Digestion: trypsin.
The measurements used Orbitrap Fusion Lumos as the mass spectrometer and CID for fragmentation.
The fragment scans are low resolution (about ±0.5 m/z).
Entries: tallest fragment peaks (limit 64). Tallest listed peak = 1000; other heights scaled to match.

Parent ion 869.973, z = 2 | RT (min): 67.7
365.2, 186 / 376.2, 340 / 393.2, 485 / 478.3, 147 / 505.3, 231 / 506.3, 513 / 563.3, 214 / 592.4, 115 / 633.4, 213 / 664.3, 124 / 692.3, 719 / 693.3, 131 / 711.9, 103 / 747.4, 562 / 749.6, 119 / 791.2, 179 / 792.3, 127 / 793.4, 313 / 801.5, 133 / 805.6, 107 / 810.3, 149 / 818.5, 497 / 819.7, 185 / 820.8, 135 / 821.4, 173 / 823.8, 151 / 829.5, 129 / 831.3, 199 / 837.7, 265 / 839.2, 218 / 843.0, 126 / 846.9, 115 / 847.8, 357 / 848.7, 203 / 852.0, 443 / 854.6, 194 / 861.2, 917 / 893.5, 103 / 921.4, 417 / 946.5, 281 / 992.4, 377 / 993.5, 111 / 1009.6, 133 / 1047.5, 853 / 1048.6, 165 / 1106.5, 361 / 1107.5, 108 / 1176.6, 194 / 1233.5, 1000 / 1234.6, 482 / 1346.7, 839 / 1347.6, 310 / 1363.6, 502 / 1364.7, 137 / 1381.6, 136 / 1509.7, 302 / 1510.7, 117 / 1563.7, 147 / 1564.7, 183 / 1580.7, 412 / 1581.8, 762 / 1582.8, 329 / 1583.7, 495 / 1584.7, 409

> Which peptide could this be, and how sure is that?
[TMT6plex]-YLGETQANQEK[TMT6plex] (high)

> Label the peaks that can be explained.
376.2 is y(1), 505.3 is y(2), 633.4 is y(3), 747.4 is y(4), 818.5 is y(5), 946.5 is y(6), 1047.5 is y(7), 1176.6 is y(8), 1233.5 is y(9), 1346.7 is y(10), 393.2 is b(1), 506.3 is b(2), 563.3 is b(3), 692.3 is b(4), 793.4 is b(5), 921.4 is b(6), 992.4 is b(7), 1106.5 is b(8), 1363.6 is b(10), 365.2 is a(1), 478.3 is a(2), 664.3 is a(4), 861.2 is p-H2O(2+), 693.3 is b(4)+i, 819.7 is y(5)+i, 993.5 is b(7)+i, 1048.6 is y(7)+i, 1107.5 is b(8)+i, 1347.6 is y(10)+i, 1364.7 is b(10)+i

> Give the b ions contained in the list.
b1, b2, b3, b4, b5, b6, b7, b8 and b10.

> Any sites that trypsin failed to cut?
None present.

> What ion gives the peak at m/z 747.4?
Peak at m/z 747.4, assigned y(4): the last 4 residues (NQEK), charge 1+.

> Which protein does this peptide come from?
Monoacylglycerol lipase ABHD2 (Abhd2, Q9QXM0), residues 216 to 226.